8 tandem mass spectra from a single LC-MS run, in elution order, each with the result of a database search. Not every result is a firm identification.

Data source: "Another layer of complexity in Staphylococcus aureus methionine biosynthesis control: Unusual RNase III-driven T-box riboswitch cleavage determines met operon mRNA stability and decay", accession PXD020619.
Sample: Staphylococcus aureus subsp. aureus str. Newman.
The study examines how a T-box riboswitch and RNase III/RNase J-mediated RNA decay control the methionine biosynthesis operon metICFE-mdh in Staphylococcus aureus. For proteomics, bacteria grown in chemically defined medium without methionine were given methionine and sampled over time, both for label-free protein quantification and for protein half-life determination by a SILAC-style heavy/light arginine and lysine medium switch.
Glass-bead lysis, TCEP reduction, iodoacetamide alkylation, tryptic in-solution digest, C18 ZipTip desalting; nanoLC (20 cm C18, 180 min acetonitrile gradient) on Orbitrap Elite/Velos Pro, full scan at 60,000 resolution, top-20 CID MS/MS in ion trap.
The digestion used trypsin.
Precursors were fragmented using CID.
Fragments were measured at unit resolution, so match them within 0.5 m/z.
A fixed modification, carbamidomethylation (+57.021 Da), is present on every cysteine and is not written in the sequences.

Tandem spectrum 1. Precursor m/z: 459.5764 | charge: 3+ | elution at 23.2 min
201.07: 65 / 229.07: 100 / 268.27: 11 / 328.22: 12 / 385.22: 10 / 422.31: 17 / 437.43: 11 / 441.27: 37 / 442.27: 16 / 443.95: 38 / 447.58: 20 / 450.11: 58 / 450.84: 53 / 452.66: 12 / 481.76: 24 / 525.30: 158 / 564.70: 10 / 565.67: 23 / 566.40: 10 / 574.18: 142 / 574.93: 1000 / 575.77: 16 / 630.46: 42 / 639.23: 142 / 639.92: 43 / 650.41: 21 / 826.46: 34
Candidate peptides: {"VEVSK[Label:13C(6)15N(2)]PESQAER[Label:13C(6)15N(4)]": "99%"}
Elemental formula: C44[13C]12H95N11[15N]6O22 | Backbone bonds with an ion: 5 of 11
Ion assignments: 574.93 -> y10^2+; 525.30 -> y9^2+; 639.23 -> y11^2+; 229.07 -> b2; 201.07 -> a2; 826.46 -> y7; 481.76 -> y8^2+

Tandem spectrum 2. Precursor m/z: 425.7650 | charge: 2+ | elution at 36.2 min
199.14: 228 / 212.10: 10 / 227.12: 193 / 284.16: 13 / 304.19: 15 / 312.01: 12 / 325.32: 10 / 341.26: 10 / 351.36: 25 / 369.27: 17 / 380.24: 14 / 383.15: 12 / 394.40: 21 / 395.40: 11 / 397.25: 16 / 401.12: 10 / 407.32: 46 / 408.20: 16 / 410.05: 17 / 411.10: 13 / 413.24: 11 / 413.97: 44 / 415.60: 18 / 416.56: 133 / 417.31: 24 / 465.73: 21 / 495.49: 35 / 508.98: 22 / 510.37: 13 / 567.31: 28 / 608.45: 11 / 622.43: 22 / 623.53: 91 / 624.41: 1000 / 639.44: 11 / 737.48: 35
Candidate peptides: {"IVAVQQGK[Label:13C(6)15N(2)]": "45%"}
Ion assignments: 416.56 -> precursor-H2O^2+; 737.48 -> y7; 567.31 -> y5; 622.43 -> b6-NH3

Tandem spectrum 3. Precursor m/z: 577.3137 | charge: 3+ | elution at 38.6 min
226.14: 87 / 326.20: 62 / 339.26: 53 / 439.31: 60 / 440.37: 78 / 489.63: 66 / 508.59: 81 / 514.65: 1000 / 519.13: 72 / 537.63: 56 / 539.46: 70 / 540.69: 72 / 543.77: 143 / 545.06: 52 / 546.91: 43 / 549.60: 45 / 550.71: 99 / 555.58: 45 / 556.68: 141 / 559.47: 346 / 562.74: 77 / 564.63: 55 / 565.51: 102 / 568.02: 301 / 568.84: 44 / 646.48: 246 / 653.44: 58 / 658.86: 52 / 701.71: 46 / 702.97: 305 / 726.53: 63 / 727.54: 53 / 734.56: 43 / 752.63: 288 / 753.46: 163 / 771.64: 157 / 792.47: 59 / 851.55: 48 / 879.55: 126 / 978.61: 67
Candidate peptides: {"TSHITIVVSDGK[Label:13C(6)15N(2)]EEAK[Label:13C(6)15N(2)]": "99%"}
Elemental formula: C61[13C]12H124N16[15N]4O27 | Backbone bonds with an ion: 10 of 15
Ion assignments: 514.65 -> y14^3+; 702.97 -> y13^2+; 752.63 -> b7; 646.48 -> y12^2+; 753.46 -> b7 M+1; 771.64 -> y14^2+; 543.77 -> y15^3+; 879.55 -> y8; 226.14 -> y2; 440.37 -> y8^2+; 539.46 -> y10^2+; 978.61 -> y9; 326.20 -> b3; 439.31 -> b4; 792.47 -> y7; 653.44 -> b6; 339.26 -> y6^2+; 851.55 -> b8; 546.91 -> b11-H2O^2+; 734.56 -> b7-H2O

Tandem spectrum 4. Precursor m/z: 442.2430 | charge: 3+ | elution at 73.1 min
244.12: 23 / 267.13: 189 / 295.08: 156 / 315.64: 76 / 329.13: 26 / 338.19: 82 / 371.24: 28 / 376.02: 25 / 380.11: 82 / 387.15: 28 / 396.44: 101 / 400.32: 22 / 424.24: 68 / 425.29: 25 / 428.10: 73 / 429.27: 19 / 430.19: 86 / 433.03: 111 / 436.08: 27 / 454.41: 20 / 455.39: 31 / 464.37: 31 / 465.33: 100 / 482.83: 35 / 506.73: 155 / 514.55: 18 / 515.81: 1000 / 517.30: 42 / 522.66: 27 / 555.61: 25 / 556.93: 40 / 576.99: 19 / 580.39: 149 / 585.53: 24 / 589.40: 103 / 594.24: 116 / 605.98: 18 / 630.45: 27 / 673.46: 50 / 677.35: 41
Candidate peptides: {"FFTGIEIHPGAK[Label:13C(6)15N(2)]": "99%"}
Elemental formula: C57[13C]6H93N13[15N]2O16 | Backbone bonds with an ion: 5 of 11
Ion assignments: 515.81 -> y10^2+; 267.13 -> a2; 295.08 -> b2; 506.73 -> y10-H2O^2+; 580.39 -> y11-H2O^2+; 589.40 -> y11^2+; 465.33 -> y9^2+; 380.11 -> y4 or y7^2+; 315.64 -> y6^2+; 517.30 -> y5; 677.35 -> b6-H2O; 630.45 -> y6

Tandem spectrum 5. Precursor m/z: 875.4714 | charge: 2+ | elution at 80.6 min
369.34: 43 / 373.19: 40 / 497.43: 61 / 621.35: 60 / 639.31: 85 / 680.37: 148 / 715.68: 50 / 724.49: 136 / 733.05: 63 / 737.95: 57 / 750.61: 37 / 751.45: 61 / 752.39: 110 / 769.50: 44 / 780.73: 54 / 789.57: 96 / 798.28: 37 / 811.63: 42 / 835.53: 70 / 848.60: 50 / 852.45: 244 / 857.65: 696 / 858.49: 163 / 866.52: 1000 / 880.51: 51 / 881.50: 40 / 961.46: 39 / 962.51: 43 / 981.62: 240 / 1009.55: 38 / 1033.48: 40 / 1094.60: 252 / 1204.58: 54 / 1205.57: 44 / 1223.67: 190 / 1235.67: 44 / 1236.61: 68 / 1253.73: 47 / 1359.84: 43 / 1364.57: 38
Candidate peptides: {"QFDK[Label:13C(6)15N(2)]EIEQNIQTLK[Label:13C(6)15N(2)]": "99%"}
Elemental formula: C64[13C]12H124N16[15N]4O26 | Backbone bonds with an ion: 10 of 13
Ion assignments: 866.52 -> precursor-H2O^2+; 1094.60 -> y9; 852.45 -> y7; 981.62 -> y8; 1223.67 -> y10; 680.37 -> y11^2+; 724.49 -> y6; 752.39 -> b6-NH3; 789.57 -> b13-H2O^2+; 639.31 -> b5-NH3; 835.53 -> y7-NH3; 1236.61 -> b10-NH3; 497.43 -> y4; 751.45 -> b6-H2O; 737.95 -> y12^2+; 880.51 -> b7-H2O; 1253.73 -> b10; 769.50 -> b6; 1235.67 -> b10-H2O; 1359.84 -> y11; 369.34 -> y3; 811.63 -> y13^2+; 373.19 -> b3-H2O; 1009.55 -> b8-NH3; 1364.57 -> b11-NH3

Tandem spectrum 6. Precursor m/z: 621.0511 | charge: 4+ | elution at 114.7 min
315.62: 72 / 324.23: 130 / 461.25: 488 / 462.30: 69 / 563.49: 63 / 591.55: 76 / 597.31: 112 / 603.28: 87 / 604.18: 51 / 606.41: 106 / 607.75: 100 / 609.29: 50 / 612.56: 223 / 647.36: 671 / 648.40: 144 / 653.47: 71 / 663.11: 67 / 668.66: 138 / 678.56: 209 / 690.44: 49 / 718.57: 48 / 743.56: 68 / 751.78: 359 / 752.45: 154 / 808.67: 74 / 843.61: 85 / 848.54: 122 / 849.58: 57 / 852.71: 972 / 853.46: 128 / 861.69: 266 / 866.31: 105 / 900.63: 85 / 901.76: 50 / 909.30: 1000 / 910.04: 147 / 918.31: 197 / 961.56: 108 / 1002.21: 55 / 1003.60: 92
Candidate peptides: {"ETVNHVADLFAEHGSNIWFER[Label:13C(6)15N(4)]": "90%"}
Elemental formula: C105[13C]6H159N27[15N]4O34 | Backbone bonds with an ion: 7 of 20
Ion assignments: 852.71 -> b16-H2O^2+; 647.36 -> y4; 461.25 -> y3; 751.78 -> y12^2+; 861.69 -> b16^2+; 612.56 -> b17^3+; 678.56 -> y11^2+; 918.31 -> b17^2+; 648.40 -> y4 M+1; 324.23 -> y4^2+; 961.56 -> y7; 866.31 -> b8 or y14^2+; 808.67 -> y13^2+; 462.30 -> y3 M+1; 1002.21 -> b18-H2O^2+

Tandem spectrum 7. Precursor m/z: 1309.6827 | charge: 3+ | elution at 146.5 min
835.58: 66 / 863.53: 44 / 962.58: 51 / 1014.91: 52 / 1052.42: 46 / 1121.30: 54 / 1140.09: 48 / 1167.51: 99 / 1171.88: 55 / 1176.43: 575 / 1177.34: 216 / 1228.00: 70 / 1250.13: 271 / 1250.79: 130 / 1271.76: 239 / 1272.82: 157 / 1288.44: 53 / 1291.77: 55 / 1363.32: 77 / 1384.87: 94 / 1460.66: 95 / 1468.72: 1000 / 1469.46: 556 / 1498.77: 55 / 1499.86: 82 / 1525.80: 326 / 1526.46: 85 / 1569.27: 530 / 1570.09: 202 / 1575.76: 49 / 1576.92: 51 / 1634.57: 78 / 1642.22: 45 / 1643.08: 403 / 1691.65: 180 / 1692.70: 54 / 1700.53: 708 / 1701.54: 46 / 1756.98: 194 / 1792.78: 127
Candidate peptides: {"GADVAIDFSNPN[Deamidated]LLFPLLDEDFHLPLVVATTGEKEK via the M+1 peak": "60%", "GADVAIDFSN[Deamidated]PNLLFPLLDEDFHLPLVVATTGEKEK via the M+1 peak": "30%"}
Ion assignments (best match): 1468.72 -> y26^2+; 1700.53 -> y30^2+; 1176.43 -> y21^2+; 1569.27 -> y28^2+; 1643.08 -> y29^2+; 1525.80 -> y27^2+; 1250.13 -> y22^2+; 1271.76 -> y12 or b23^2+; 1756.98 -> y31^2+; 1691.65 -> y30-H2O^2+; 1792.78 -> y32^2+; 1167.51 -> y21-H2O^2+ or y21-NH3^2+; 1384.87 -> y13; 1171.88 -> y31^3+; 1014.91 -> y18^2+; 962.58 -> y9; 1576.92 -> b15 M+1; 1575.76 -> b15; 863.53 -> y8

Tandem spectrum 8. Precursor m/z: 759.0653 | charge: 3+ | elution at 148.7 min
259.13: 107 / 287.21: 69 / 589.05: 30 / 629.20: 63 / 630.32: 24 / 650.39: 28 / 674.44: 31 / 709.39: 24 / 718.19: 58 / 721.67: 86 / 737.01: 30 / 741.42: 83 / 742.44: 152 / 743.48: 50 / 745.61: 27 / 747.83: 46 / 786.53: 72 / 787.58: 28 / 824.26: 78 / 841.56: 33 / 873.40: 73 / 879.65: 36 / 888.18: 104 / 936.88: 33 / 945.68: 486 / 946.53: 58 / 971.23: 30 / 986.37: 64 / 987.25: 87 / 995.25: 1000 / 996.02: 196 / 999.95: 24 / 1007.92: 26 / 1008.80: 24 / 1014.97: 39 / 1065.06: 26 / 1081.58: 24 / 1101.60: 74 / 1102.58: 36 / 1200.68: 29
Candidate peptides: {"[Delta:H(2)C(2)]-LFVDQIVSFVNNSPYEHLK": "75%"}
Ion assignments: 995.25 -> y17^2+; 945.68 -> y16^2+; 742.44 -> b6; 259.13 -> a2; 888.18 -> y15^2+; 987.25 -> y8; 1101.60 -> y9; 873.40 -> y7; 786.53 -> y6; 287.21 -> b2; 629.20 -> b5; 718.19 -> y12^2+; 743.48 -> b6 M+1; 1102.58 -> y9 M+1; 841.56 -> b7; 674.44 -> y11^2+; 1200.68 -> y10; 787.58 -> y6 M+1; 745.61 -> b13^2+; 1065.06 -> b18^2+; 630.32 -> b5 M+1